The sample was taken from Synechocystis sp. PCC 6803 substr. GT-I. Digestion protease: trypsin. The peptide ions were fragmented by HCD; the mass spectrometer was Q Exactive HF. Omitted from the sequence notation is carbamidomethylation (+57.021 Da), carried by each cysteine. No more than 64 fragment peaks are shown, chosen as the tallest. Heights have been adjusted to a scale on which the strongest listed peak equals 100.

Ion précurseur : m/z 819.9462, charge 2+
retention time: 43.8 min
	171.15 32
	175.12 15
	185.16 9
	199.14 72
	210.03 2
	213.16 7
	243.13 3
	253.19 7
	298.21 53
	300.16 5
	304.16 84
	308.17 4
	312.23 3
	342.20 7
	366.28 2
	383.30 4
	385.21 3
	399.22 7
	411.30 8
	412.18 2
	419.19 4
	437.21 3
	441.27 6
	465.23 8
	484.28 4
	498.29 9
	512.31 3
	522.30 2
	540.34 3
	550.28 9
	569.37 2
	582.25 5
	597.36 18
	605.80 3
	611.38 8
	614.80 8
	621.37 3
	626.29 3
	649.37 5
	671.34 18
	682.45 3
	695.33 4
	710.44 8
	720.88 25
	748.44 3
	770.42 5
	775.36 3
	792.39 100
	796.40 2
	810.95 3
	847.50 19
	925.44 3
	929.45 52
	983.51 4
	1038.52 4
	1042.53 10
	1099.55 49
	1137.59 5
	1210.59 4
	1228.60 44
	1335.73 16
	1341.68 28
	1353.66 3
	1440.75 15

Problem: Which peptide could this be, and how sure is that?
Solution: VVVIEGLHPLYDER
ID confidence: very strong

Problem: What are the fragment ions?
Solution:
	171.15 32 a2
	175.12 15 y1
	185.16 9 int. VI-28
	199.14 72 b2
	210.03 2 ?
	213.16 7 int. VI
	243.13 3 int. IE
	253.19 7 ?
	298.21 53 b3
	300.16 5 int. IEG
	304.16 84 y2
	308.17 4 int. GLH
	312.23 3 int. VVI
	342.20 7 int. VIE
	366.28 2 ?
	383.30 4 a4
	385.21 3 ?
	399.22 7 int. VIEG
	411.30 8 b4
	412.18 2 ?
	419.19 4 y3
	437.21 3 int. EGLH
	441.27 6 int. VVIE
	465.23 8 y7(2+)
	484.28 4 ?
	498.29 9 ?
	512.31 3 ?
	522.30 2 ?
	540.34 3 b5
	550.28 9 y9(2+)
	569.37 2 a6
	582.25 5 y4
	597.36 18 b6
	605.80 3 y10-18(2+)
	611.38 8 ?
	614.80 8 y10(2+)
	621.37 3 ?
	626.29 3 ?
	649.37 5 ?
	671.34 18 y11(2+)
	682.45 3 a7
	695.33 4 y5
	710.44 8 b7
	720.88 25 y12(2+)
	748.44 3 ?
	770.42 5 y13(2+)
	775.36 3 y6-17
	792.39 100 y6
	796.40 2 ?
	810.95 3 prec-18(2+)
	847.50 19 b8
	925.44 3 ?
	929.45 52 y7
	983.51 4 ?
	1038.52 4 ?
	1042.53 10 y8
	1099.55 49 y9
	1137.59 5 ?
	1210.59 4 y10-18
	1228.60 44 y10
	1335.73 16 b12
	1341.68 28 y11
	1353.66 3 ?
	1440.75 15 y12

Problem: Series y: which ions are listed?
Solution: y1, y2, y3, y4, y5, y6, y7, y8, y9, y10, y11, y12 and y13.

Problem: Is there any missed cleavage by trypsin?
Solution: No missed sites.